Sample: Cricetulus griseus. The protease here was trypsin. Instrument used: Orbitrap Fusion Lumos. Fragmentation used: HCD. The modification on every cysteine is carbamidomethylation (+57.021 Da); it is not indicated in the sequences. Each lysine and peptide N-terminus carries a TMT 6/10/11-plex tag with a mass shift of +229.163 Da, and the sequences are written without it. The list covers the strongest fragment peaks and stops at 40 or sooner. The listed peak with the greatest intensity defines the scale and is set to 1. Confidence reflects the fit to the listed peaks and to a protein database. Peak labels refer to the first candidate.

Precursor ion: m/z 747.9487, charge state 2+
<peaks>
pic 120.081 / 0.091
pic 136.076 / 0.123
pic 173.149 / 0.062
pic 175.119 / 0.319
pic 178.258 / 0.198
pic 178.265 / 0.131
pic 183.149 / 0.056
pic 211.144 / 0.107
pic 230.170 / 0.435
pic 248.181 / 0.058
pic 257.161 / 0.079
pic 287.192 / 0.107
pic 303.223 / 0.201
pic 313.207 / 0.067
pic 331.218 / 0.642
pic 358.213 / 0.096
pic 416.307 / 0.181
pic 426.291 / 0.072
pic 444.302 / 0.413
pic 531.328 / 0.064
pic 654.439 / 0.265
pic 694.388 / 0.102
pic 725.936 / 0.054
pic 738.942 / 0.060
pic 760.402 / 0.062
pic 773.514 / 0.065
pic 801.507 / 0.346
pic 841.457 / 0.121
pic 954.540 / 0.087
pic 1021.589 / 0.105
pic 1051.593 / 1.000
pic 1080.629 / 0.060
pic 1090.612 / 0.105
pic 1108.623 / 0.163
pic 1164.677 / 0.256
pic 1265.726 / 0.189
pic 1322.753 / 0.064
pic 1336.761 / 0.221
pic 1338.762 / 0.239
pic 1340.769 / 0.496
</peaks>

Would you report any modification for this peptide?
No reportable modification.

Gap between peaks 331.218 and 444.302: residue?
That is a gap of 113.084, so it matches leucine or isoleucine (L/I) (residue mass 113.084).

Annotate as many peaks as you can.
175.119  y1 +R
531.328  y5
694.388  y6 +Y
841.457  y7 +F
954.540  y8 +L
1051.593  y9 +P
1164.677  y10 +L
331.218  b1 +T
444.302  b2 +L
654.439  b4 +PL
801.507  b5 +F
1021.589  b7 +YG
1108.623  b8 +S
257.161  y2-NH3
426.291  b2-H2O
1090.612  b8-H2O
303.223  a1
416.307  a2
773.514  a5
1080.629  a8
738.942  p-H2O^2
183.149  int LP-CO
211.144  int LP
358.213  int PLF
120.081  imm(F)
136.076  imm(Y)
230.170  tag ion

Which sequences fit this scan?
TLPLFYGSIVR
Probability: 99%
Alternative assignments: nothing close

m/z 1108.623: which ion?
The annotation at m/z 1108.623 is b8, which stands for the first 8 residues (TLPLFYGS), charge 1+.